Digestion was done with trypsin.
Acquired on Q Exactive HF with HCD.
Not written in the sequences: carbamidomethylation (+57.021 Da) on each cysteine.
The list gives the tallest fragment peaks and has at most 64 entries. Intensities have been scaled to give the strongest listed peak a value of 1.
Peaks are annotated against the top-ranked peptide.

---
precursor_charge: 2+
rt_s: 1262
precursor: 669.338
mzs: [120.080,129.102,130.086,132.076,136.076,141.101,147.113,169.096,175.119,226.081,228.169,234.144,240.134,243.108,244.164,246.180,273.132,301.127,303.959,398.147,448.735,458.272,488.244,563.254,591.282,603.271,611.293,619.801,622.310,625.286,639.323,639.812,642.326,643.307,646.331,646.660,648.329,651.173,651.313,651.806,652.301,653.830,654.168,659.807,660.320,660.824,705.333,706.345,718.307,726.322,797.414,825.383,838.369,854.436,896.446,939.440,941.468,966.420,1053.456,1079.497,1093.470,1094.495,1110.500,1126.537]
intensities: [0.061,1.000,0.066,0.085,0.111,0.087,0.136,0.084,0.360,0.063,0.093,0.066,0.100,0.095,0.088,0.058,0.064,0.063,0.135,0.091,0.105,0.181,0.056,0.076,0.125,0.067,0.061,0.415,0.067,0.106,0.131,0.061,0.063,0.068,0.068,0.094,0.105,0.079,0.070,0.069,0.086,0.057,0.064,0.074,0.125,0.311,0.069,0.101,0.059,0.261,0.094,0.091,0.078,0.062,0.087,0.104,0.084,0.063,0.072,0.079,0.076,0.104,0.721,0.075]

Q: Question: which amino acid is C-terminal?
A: Arginine, i.e. R.

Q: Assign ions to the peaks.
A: 175.119 y1, 563.254 y4, 726.322 y5, 825.383 y6, 939.440 y7, 1110.500 y9, 619.801 y10²⁺, 228.169 b2, 1093.470 y9-NH3, 611.293 y10-NH3²⁺, 660.320 precursor-H2O²⁺, 660.824 precursor-NH3²⁺, 136.076 imm(Y)

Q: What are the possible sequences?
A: VKGNNVYCLDR, probability 99%

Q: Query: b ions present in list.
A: b2.